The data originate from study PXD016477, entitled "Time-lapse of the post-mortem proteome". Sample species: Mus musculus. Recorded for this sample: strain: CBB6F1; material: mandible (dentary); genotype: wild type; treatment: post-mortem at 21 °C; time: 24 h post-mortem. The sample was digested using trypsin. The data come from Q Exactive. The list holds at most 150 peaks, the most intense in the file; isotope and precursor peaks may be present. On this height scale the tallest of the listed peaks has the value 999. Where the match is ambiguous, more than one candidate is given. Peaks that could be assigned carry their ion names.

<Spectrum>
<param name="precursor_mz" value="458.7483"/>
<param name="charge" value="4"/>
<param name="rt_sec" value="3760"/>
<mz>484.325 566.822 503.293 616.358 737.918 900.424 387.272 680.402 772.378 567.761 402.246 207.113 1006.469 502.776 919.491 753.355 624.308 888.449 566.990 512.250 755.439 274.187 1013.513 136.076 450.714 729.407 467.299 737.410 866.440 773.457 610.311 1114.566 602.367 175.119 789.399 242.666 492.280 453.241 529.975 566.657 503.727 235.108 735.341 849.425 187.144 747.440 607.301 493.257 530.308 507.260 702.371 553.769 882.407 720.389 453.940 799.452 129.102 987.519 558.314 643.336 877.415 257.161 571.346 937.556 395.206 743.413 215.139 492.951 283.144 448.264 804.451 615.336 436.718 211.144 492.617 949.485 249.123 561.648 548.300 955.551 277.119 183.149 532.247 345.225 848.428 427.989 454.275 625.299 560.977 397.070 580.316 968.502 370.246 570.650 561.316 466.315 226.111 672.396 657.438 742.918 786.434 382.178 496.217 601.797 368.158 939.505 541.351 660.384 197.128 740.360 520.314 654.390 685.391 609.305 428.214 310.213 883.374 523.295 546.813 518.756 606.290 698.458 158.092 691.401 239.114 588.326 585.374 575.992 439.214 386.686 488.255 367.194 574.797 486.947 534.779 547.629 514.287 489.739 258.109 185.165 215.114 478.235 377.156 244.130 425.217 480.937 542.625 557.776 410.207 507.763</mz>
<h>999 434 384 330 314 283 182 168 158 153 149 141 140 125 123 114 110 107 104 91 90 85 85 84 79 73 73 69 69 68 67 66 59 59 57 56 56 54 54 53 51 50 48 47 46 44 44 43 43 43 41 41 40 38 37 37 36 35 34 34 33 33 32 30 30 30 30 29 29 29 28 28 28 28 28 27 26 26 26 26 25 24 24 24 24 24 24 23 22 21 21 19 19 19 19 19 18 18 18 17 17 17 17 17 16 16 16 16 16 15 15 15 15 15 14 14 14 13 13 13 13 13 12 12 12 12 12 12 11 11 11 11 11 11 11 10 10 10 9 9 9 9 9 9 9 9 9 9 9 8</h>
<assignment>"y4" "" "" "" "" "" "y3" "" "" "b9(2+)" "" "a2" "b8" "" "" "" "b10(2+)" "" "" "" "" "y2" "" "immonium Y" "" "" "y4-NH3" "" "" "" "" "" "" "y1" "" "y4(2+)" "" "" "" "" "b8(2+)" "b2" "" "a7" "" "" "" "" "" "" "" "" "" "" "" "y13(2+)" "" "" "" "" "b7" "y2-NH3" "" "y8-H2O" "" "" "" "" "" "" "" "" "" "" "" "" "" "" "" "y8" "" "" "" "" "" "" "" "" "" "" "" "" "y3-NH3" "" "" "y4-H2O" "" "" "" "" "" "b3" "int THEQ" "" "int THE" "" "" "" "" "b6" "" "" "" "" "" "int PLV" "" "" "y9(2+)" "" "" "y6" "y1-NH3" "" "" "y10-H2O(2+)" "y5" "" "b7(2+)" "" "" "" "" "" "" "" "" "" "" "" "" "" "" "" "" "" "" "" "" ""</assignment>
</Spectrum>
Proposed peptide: AYFEKTHEQLTPLVR (confidence 0.99)
Theoretical neutral mass: 1830.9628 Da | Mass error: +0.7 ppm | Share of listed intensity explained: 31% | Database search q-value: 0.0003 | Taxon: Mus musculus | Observed mass: 1830.964 Da | Order not fixed by the main ion series: A1-Y2, E4-T6